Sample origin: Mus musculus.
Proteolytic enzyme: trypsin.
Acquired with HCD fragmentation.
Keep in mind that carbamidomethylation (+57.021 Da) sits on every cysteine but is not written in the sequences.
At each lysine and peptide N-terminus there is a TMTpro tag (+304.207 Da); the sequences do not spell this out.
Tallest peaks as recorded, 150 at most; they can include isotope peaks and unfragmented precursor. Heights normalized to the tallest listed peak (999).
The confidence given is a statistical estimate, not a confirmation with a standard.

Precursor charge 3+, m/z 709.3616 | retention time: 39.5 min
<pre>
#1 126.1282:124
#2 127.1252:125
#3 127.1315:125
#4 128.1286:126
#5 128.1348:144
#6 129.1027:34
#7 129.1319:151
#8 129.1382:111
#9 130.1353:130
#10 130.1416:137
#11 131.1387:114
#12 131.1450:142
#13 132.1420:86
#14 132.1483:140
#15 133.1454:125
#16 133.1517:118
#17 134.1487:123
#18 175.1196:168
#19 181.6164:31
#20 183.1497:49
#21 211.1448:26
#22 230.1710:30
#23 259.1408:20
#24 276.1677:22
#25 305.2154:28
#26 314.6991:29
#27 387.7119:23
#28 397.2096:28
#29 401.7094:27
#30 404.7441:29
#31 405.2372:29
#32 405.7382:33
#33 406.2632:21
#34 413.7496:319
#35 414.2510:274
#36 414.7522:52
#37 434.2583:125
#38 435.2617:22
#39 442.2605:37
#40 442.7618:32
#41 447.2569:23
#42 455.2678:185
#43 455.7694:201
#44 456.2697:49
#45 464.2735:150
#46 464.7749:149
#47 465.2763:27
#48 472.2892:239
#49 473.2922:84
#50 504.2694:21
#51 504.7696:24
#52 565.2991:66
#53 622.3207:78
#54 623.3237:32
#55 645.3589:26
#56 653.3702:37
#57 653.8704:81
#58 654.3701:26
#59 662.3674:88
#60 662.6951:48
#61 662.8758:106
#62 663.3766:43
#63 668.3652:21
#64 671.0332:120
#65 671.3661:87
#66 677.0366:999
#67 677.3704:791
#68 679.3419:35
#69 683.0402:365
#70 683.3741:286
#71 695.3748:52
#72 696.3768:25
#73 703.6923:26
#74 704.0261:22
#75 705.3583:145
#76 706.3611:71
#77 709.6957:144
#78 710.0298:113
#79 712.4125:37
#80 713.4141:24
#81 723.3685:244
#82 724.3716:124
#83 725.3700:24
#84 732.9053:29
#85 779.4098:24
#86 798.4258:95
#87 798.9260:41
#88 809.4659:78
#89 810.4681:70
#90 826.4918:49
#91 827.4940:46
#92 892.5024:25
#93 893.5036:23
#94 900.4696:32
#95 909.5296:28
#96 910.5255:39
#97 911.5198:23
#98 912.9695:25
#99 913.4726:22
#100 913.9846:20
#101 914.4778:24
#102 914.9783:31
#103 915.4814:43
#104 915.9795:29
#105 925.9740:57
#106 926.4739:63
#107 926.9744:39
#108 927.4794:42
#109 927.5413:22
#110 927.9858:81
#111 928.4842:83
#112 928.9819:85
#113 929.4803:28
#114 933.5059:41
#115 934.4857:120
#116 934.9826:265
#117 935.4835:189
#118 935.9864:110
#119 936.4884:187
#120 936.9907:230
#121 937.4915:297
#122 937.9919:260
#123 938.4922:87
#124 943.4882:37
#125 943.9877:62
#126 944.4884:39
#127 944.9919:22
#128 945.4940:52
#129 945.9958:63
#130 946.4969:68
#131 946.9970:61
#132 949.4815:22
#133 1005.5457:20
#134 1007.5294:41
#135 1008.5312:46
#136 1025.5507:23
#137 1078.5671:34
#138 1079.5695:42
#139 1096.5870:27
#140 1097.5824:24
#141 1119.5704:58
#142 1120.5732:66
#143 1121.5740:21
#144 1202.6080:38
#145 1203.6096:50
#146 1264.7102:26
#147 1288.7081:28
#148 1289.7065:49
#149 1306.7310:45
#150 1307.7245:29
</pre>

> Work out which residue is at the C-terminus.
Arginine, R.

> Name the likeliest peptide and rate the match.
1. EMGTPLADT(+79.97)PTRPVTR (very likely, 90%)
2. EMGT(+79.97)PLADTPTRPVTR (long shot, 5%)
Positional isomers that this scan does not fully resolve.

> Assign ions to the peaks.
mz,ion
175.12,y1
276.17,y2
472.29,y4
314.70,y5²⁺
826.49,y7
413.75,y7²⁺
434.26,b1
565.30,b2
622.32,b3
723.37,b4
933.51,b6
1119.57,b8
259.14,y2-NH3
455.27,y4-NH3
712.41,y6-NH3
809.47,y7-NH3
404.74,y7-H2O²⁺
405.24,y7-NH3²⁺
909.53,y8-H3PO4
653.37,y12-H3PO4²⁺
705.36,b4-H2O
1202.61,b9-H3PO4
406.26,a1
695.37,a4
703.69,precursor-NH3³⁺
397.21,internal-PLAD
305.22,whole tag
126.13,tag reporter
127.13,tag reporter
127.13,tag reporter
128.13,tag reporter
128.13,tag reporter
129.13,tag reporter
129.14,tag reporter
130.14,tag reporter
130.14,tag reporter
131.14,tag reporter
131.15,tag reporter
132.14,tag reporter
132.15,tag reporter
133.15,tag reporter
133.15,tag reporter
134.15,tag reporter
414.25,y7²⁺+i
414.75,y7²⁺+2i
435.26,b1+i
456.27,y4-NH3+i
473.29,y4+i
623.32,b3+i
696.38,a4+i
704.03,precursor-NH3³⁺+i
706.36,b4-H2O+i
713.41,y6-NH3+i
724.37,b4+i
725.37,b4+2i
810.47,y7-NH3+i
827.49,y7+i
1120.57,b8+i
1121.57,b8+2i
1203.61,b9-H3PO4+i

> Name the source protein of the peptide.
Dihydropyrimidinase-related protein 5 (Dpysl5, Q9EQF6), residues 506 to 521.

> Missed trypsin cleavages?
None present.

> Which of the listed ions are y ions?
y1, y2, y4, y5 and y7.